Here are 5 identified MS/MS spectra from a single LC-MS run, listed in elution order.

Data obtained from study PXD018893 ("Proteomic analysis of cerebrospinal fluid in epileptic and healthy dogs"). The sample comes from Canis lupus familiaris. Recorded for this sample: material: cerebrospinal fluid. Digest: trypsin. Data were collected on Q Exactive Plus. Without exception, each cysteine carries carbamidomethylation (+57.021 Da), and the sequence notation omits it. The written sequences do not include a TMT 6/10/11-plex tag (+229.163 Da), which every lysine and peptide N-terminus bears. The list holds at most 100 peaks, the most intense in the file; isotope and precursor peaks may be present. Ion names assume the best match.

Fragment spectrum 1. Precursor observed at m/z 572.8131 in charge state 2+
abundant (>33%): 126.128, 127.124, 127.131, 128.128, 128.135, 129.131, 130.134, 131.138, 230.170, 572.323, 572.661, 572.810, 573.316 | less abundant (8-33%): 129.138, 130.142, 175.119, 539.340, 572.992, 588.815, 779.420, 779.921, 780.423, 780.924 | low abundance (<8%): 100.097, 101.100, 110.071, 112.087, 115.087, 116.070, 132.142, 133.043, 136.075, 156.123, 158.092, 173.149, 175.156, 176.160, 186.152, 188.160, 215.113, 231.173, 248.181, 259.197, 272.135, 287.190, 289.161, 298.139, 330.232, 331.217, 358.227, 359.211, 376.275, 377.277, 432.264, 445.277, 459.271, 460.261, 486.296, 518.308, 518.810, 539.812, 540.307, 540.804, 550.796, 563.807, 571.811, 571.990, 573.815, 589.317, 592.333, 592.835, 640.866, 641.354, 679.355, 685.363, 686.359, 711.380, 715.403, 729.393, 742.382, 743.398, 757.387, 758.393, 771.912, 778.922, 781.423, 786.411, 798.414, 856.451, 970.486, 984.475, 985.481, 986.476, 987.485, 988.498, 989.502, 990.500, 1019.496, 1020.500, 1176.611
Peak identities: [(175.119, "y1+"), (289.161, "y3+"), (459.271, "y5+"), (685.363, "y7+"), (786.411, "y8+"), (359.211, "b1+"), (460.261, "b2+"), (686.359, "b4+"), (757.387, "b5+"), (856.451, "b6+"), (970.486, "b8+"), (158.092, "y1-NH3+"), (215.113, "y2-NH3+"), (272.135, "y3-NH3+"), (331.217, "a1+"), (432.264, "a2+"), (729.393, "a5+"), (563.807, "p-H2O++"), (572.810, "p++"), (298.139, "internal-PEA"), (112.087, "imm(R-NH3)"), (230.170, "tag ion"), (126.128, "reporter ion"), (127.124, "reporter ion"), (127.131, "reporter ion"), (128.128, "reporter ion"), (128.135, "reporter ion"), (129.131, "reporter ion"), (129.138, "reporter ion"), (130.134, "reporter ion"), (130.142, "reporter ion"), (131.138, "reporter ion"), (132.142, "reporter ion M+1"), (231.173, "tag ion M+1"), (573.316, "p++ M+1"), (573.815, "p++ M+2"), (758.393, "b5+ M+1")]
Sequences that fit:
- ETPEAVGGR (confidence 0.99)
Elemental formula: C45[13C]4H82N13[15N]O17
Backbone bonds with an ion: 6 of 8
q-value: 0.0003

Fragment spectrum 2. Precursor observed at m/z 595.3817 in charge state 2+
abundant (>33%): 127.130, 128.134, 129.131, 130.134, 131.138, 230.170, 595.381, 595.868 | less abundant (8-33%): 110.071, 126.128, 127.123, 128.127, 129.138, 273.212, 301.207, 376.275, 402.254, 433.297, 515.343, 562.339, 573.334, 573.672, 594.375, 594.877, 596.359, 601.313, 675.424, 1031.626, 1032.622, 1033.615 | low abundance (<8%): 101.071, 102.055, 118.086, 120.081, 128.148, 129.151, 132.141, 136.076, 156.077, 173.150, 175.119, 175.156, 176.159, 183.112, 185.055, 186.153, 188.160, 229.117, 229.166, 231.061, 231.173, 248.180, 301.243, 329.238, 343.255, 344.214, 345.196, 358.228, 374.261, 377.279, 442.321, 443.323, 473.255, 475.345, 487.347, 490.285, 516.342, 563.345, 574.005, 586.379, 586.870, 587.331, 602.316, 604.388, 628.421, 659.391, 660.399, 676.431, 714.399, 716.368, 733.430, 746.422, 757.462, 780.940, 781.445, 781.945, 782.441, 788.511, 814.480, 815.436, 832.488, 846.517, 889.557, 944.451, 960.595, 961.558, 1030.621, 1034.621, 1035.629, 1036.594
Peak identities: [(376.275, "y1+"), (433.297, "y2+"), (562.339, "y3+"), (675.424, "y4+"), (788.511, "y5+"), (889.557, "y6+"), (301.207, "b1+"), (402.254, "b2+"), (515.343, "b3+"), (628.421, "b4+"), (757.462, "b5+"), (814.480, "b6+"), (273.212, "a1+"), (374.261, "a2+"), (487.347, "a3+"), (586.379, "p-H2O++"), (586.870, "p-NH3++"), (595.381, "p++"), (102.055, "imm(E)"), (230.170, "tag ion"), (126.128, "reporter ion"), (127.123, "reporter ion"), (127.130, "reporter ion"), (128.127, "reporter ion"), (128.134, "reporter ion"), (129.131, "reporter ion"), (129.138, "reporter ion"), (130.134, "reporter ion"), (131.138, "reporter ion"), (132.141, "reporter ion M+1"), (231.173, "tag ion M+1"), (377.279, "y1+ M+1"), (516.342, "b3+ M+1"), (563.345, "y3+ M+1"), (676.431, "y4+ M+1")]
Sequences that fit:
- ATIIEGK (confidence 0.99)
Elemental formula: C48[13C]8H98N10[15N]2O15
Backbone bonds with an ion: 6 of 6
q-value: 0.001

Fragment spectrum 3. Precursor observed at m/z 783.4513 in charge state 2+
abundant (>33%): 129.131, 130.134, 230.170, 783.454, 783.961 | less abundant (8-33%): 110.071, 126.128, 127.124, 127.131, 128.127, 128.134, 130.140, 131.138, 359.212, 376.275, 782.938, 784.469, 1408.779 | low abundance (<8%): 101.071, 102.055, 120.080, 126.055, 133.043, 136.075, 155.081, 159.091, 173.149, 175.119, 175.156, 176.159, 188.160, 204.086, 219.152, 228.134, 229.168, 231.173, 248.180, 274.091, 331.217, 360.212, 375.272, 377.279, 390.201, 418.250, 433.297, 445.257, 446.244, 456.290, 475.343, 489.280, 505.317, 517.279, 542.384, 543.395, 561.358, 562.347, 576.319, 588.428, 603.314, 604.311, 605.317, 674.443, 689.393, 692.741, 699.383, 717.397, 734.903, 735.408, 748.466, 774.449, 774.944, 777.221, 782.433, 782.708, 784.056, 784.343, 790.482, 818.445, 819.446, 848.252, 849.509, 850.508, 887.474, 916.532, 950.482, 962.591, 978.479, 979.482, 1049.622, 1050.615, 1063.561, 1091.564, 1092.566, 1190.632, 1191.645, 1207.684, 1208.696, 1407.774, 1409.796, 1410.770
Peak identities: [(376.275, "y1+"), (475.343, "y2+"), (588.428, "y3+"), (748.466, "y4+"), (849.509, "y5+"), (962.591, "y6+"), (1049.622, "y7+"), (1207.684, "y9+"), (359.212, "b1+"), (446.244, "b2+"), (517.279, "b3+"), (604.311, "b4+"), (717.397, "b5+"), (818.445, "b6+"), (978.479, "b7+"), (1091.564, "b8+"), (1190.632, "b9+"), (699.383, "b5-H2O+"), (331.217, "a1+"), (418.250, "a2+"), (489.280, "a3+"), (576.319, "a4+"), (950.482, "a7+"), (1063.561, "a8+"), (774.449, "p-H2O++"), (783.454, "p++"), (102.055, "imm(E)"), (133.043, "imm(C(cam))"), (230.170, "tag ion"), (126.128, "reporter ion"), (127.124, "reporter ion"), (127.131, "reporter ion"), (128.127, "reporter ion"), (128.134, "reporter ion"), (129.131, "reporter ion"), (130.134, "reporter ion"), (130.140, "reporter ion"), (131.138, "reporter ion"), (231.173, "tag ion M+1"), (360.212, "b1+ M+1"), (377.279, "y1+ M+1"), (605.317, "b4+ M+1"), (774.944, "p-H2O++ M+1"), (783.961, "p++ M+1"), (784.469, "p++ M+2"), (819.446, "b6+ M+1"), (850.508, "y5+ M+1"), (979.482, "b7+ M+1"), (1092.566, "b8+ M+1"), (1191.645, "b9+ M+1"), (1208.696, "y9+ M+1")]
Sequences that fit:
- ESASLTCLVK (confidence 0.99)
Elemental formula: C62[13C]8H122N14[15N]2O21S
Backbone bonds with an ion: 9 of 9
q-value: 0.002

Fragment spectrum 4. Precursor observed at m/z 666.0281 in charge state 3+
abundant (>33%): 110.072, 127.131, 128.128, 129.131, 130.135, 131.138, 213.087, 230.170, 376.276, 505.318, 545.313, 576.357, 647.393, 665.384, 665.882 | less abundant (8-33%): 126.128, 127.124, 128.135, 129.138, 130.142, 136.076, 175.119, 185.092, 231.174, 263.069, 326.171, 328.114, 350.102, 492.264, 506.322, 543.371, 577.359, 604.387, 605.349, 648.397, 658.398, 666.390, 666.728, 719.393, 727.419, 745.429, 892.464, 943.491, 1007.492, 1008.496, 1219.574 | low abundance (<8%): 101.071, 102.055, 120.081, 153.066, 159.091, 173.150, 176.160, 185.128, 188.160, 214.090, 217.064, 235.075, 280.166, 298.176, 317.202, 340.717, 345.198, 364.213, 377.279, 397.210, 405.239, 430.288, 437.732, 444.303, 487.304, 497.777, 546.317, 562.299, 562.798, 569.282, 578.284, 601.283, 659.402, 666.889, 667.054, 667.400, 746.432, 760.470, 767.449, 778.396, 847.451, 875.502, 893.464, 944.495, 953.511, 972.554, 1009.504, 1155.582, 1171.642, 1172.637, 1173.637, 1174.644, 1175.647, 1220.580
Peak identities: [(175.119, "y1+"), (345.198, "y6++"), (444.303, "b2+"), (543.371, "b3+"), (340.717, "b4++"), (405.239, "b5++"), (497.777, "b7++"), (562.299, "b8++"), (101.071, "imm(Q)"), (102.055, "imm(E)"), (110.072, "imm(H)"), (230.170, "tag ion"), (126.128, "reporter ion"), (127.124, "reporter ion"), (127.131, "reporter ion"), (128.128, "reporter ion"), (128.135, "reporter ion"), (129.131, "reporter ion"), (129.138, "reporter ion"), (130.135, "reporter ion"), (130.142, "reporter ion"), (131.138, "reporter ion"), (231.174, "tag ion M+1"), (562.798, "b8++ M+1")]
Sequences that fit:
- LTVHEGQELALGCLAR (confidence 0.90)
Elemental formula: C83[13C]4H147N24[15N]O26S
Backbone bonds with an ion: 8 of 15
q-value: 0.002
Likely co-fragmented peptide: DFINQQADAYVEK (3+, m/z 667.02): y1+ 376.276, b2+ 492.264, y2+ 505.318, y3+ 604.387, b3+ 605.349, b4+ 719.393, y4+ 767.449, b5+ 847.451, y6+ 953.511

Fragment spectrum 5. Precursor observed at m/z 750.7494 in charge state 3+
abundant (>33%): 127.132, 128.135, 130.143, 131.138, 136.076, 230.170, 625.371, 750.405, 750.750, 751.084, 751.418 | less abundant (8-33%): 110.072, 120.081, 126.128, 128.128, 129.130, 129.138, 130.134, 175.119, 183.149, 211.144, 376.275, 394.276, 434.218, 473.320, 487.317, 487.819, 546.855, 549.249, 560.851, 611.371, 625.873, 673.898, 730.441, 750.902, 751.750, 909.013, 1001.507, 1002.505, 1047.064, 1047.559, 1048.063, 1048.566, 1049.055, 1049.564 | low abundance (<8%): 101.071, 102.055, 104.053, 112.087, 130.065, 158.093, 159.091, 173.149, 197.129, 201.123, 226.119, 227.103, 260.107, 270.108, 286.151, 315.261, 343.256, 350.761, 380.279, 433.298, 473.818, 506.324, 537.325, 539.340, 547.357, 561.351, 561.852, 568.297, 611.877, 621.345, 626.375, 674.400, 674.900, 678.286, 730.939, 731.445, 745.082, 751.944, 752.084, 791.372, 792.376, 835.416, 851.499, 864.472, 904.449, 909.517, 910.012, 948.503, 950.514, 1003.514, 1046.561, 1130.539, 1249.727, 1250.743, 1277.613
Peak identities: [(175.119, "y1+"), (434.218, "y3+"), (549.249, "y4+"), (678.286, "y5+"), (791.372, "y6+"), (904.449, "y7+"), (1001.507, "y8+"), (1130.539, "y9+"), (1277.613, "y10+"), (343.256, "b1+"), (350.761, "b2++"), (394.276, "b3++"), (487.317, "b4++"), (560.851, "b5++"), (1249.727, "b6+"), (625.371, "b6++"), (673.898, "b7++"), (730.441, "b8++"), (851.499, "b10++"), (909.013, "b11++"), (158.093, "y1-NH3+"), (286.151, "y2-NH3+"), (315.261, "a1+"), (750.750, "p+++"), (183.149, "internal-PL-CO"), (211.144, "internal-PL"), (227.103, "internal-EP"), (260.107, "internal-MQ"), (568.297, "internal-PLLED"), (101.071, "imm(Q)"), (102.055, "imm(E)"), (104.053, "imm(M)"), (112.087, "imm(R-NH3)"), (120.081, "imm(F)"), (159.091, "imm(W)"), (230.170, "tag ion"), (126.128, "reporter ion"), (127.132, "reporter ion"), (128.128, "reporter ion"), (128.135, "reporter ion"), (129.130, "reporter ion"), (129.138, "reporter ion"), (130.134, "reporter ion"), (130.143, "reporter ion"), (131.138, "reporter ion"), (487.819, "b4++ M+1"), (561.351, "b5++ M+1"), (561.852, "b5++ M+2"), (625.873, "b6++ M+1"), (626.375, "b6++ M+2"), (674.400, "b7++ M+1"), (674.900, "b7++ M+2"), (730.939, "b8++ M+1"), (731.445, "b8++ M+2"), (751.084, "p+++ M+1"), (751.418, "p+++ M+2"), (751.750, "p+++ M+3"), (792.376, "y6+ M+1"), (909.517, "b11++ M+1"), (910.012, "b11++ M+2"), (1002.505, "y8+ M+1"), (1003.514, "y8+ M+2")]
Sequences that fit:
- LKSWFEPLLEDMQR (confidence 0.99)
Elemental formula: C98[13C]8H166N22[15N]2O27S
Backbone bonds with an ion: 12 of 13
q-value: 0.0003